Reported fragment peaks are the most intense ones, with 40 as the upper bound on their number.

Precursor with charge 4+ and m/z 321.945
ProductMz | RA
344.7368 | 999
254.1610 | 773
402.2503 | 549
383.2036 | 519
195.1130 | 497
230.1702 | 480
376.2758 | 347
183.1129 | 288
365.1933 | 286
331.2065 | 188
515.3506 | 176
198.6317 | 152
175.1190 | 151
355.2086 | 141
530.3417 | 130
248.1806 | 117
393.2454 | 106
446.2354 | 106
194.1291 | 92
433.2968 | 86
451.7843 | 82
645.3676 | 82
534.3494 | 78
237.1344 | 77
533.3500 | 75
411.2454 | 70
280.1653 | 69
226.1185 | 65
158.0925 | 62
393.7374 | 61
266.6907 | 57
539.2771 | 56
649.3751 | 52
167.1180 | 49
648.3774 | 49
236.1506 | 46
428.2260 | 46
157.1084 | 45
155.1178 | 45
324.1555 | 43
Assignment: RPEVDGVRK[TMT6plex], secure, 99%
Mods: a TMT 6/10/11-plex tag on K9 | Calculated monoisotopic mass: 1283.7513 Da | Intensity explained: 64% | Bonds covered: 6 of 8 | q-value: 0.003 | Order not shown by the fragments: R1-P2, G6-V7
Matched peaks: y4++ (344.7368), b2 (254.1610), y5++ (402.2503), b3 (383.2036), intact tag (230.1702), y1 (376.2758), b3-H2O (365.1933), y2-NH3 (515.3506), a3 (355.2086), y5-H2O++ (393.2454), y6++ (451.7843), b2-NH3 (237.1344), y5-NH3++ (393.7374), y2++ (266.6907), b2-H2O (236.1506), int(DGVR) (428.2260)

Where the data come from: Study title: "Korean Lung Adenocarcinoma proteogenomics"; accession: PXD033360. This sample is of Homo sapiens origin. Peptides were produced with trypsin as the protease. Fragment spectra were generated by HCD and measured on Q Exactive.